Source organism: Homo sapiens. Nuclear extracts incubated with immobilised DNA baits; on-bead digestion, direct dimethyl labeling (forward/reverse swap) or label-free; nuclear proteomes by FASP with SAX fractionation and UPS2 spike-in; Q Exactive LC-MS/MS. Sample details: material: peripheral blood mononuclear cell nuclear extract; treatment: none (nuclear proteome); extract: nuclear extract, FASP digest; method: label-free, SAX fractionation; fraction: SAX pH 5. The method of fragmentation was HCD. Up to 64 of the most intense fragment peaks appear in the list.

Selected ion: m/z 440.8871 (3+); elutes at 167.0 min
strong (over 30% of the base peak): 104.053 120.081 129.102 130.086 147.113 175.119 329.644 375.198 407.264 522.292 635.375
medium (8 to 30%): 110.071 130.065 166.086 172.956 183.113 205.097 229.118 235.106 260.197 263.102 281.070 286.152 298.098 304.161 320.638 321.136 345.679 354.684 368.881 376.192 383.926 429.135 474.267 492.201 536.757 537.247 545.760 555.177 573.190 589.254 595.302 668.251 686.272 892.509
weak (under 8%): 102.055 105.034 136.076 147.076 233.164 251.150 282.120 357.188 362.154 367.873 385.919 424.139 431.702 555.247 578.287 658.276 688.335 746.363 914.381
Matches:
1) MC[+57.0215]HGSLLDFLK, probability 99%
PTMs: carbamidomethylation on C2
Molecular formula: C58H93N15O16S2
Precursor error: +2.2 ppm
Protein match: Tyrosine-protein kinase Fgr (FGR, P09769)
Location: 337-347
Ions assigned:
immonium M 104.05
immonium H 110.07
immonium F 120.08
y1-H2O 129.10
y1-NH3 130.09
y1 147.11
int. LD 229.12
int. DF-CO 235.11
y2 260.20
int. DF 263.10
int. HGS 282.12
int. C[+57.0215]H 298.10
y3 407.26
b3 429.14
y4 522.29
b5-H2O 555.18
b5 573.19
y10++ 595.30
y5 635.38
a6 658.28
b6 686.27
y8 892.51
b8 914.38